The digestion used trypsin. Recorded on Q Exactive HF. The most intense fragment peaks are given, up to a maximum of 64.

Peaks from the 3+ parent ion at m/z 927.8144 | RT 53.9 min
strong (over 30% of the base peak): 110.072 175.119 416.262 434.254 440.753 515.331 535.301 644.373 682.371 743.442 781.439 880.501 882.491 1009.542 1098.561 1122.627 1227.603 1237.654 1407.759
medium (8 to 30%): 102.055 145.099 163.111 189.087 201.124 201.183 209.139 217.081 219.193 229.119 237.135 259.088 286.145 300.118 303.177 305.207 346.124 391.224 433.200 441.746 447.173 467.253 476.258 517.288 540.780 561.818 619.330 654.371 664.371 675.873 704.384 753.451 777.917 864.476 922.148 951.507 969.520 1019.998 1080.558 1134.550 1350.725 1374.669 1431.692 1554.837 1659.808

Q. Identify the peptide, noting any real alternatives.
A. [iTRAQ8plex]-ETFVTSEEFGIDLEHVEVLQR (confidence 99%)

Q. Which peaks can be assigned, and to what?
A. 175.119 (y1) | 303.177 (y2) | 416.262 (y3) | 515.331 (y4) | 644.373 (y5) | 743.442 (y6) | 880.501 (y7) | 440.753 (y7 2+) | 1009.542 (y8) | 1122.627 (y9) | 561.818 (y9 2+) | 1237.654 (y10) | 619.330 (y10 2+) | 675.873 (y11 2+) | 1407.759 (y12) | 704.384 (y12 2+) | 1554.837 (y13) | 777.917 (y13 2+) | 434.254 (b1) | 535.301 (b2) | 682.371 (b3) | 781.439 (b4) | 882.491 (b5) | 969.520 (b6) | 1098.561 (b7) | 1227.603 (b8) | 1374.669 (b9) | 1431.692 (b10) | 1659.808 (b12) | 1019.998 (b15 2+) | 517.288 (b2-H2O) | 864.476 (b5-H2O) | 951.507 (b6-H2O) | 1080.558 (b7-H2O) | 654.371 (a3) | 189.087 (int TS) | 201.124 (int VT) | 209.139 (int HV-CO) | 217.081 (int SE) | 229.119 (int ID) | 237.135 (int HV) | 346.124 (int SEE) | 447.173 (int TSEE) | 102.055 (imm(E)) | 110.072 (imm(H))

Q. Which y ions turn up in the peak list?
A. y1, y2, y3, y4, y5, y6, y7, y8, y9, y10, y11, y12 and y13.

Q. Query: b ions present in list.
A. b1, b2, b3, b4, b5, b6, b7, b8, b9, b10, b12 and b15.

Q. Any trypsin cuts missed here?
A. No.